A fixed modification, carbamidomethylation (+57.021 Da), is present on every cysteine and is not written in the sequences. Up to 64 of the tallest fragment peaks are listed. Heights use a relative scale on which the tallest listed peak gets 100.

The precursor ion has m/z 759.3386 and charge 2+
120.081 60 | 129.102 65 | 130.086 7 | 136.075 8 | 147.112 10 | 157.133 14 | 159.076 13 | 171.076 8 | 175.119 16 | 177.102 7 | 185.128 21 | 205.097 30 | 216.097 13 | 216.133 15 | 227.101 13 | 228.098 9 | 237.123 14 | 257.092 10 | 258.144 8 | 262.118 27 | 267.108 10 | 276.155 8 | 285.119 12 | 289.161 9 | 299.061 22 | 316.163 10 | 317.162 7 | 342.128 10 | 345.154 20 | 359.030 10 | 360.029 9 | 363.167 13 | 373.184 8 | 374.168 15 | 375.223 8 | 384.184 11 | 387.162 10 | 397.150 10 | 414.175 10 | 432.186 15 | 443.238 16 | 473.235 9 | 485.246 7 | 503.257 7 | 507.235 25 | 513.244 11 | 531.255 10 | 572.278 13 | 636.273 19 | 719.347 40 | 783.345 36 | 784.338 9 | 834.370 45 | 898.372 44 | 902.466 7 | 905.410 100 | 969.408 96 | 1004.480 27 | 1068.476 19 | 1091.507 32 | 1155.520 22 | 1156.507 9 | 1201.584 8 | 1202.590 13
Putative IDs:
- FGGTSVADFEAM(+15.99)NR 99%
Modified residues: oxidation on M12 | Molecular formula: C64H96N18O23S | Theoretical neutral mass: 1516.6616 Da | Explained intensity: 61% | Backbone bonds with an ion: 11 of 13
Ion assignments: Imm-F at 120.081, y1 at 175.119, a2 at 177.102, b2 at 205.097, internal GGT at 216.097, internal SVA at 258.144, b3 at 262.118, y2 at 289.161, b4-H2O at 345.154, b4 at 363.167, b5-H2O at 432.186, y4-CH4SO at 443.238, y4 at 507.235, b6-H2O at 531.255, y5-CH4SO at 572.278, y5 at 636.273, y6-CH4SO at 719.347, y6 at 783.345, y7-CH4SO at 834.370, y7 at 898.372, y8-CH4SO at 905.410, y8 at 969.408, y9-CH4SO at 1004.480, y9 at 1068.476, y10-CH4SO at 1091.507

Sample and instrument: Enzymatic digestion was performed using trypsin. Mass spectrometer Q Exactive, fragmentation HCD.